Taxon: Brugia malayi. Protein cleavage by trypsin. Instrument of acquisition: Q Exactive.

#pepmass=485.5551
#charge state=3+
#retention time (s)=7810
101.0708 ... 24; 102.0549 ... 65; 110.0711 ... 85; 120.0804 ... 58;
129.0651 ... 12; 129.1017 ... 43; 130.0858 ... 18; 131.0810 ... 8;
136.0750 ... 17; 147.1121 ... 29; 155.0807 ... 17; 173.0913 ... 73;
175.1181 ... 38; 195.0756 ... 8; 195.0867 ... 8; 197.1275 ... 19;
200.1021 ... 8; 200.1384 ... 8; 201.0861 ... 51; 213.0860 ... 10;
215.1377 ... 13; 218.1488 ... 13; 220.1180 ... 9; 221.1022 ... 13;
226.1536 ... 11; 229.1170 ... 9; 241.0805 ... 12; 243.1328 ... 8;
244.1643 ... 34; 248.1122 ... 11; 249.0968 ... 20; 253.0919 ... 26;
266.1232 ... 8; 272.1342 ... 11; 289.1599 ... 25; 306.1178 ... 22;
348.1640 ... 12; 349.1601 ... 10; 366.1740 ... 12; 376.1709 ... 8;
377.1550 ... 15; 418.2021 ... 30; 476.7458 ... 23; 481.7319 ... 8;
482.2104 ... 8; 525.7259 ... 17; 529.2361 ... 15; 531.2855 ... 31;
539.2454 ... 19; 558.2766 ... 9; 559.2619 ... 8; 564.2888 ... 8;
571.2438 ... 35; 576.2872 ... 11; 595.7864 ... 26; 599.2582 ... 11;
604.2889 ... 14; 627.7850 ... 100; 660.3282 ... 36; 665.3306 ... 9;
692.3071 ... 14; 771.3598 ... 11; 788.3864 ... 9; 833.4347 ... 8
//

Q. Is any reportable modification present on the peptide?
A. Yes, report oxidation on M5 and oxidation on M6.

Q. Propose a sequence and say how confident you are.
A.
* AEIDM[Oxidation]M[Oxidation]KEEQAK	0.99

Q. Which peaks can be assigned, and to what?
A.
m/z 147.1121: y1
m/z 218.1488: y2
m/z 604.2889: y5
m/z 571.2438: y9 2+
m/z 627.7850: y10 2+
m/z 692.3071: y11 2+
m/z 201.0861: b2
m/z 129.1017: y1-H2O
m/z 130.0858: y1-NH3
m/z 200.1384: y2-H2O
m/z 539.2454: y9-CH4SO 2+
m/z 595.7864: y10-CH4SO 2+
m/z 173.0913: a2
m/z 101.0708: imm(Q)
m/z 102.0549: imm(E)
Probably mixed in: QHGALSAQELENR (3+, m/z 484.91): y1 175.1181, b2 266.1232, y2 289.1599, y3 418.2021, y4 531.2855, y5 660.3282, b7 665.3306, y6 788.3864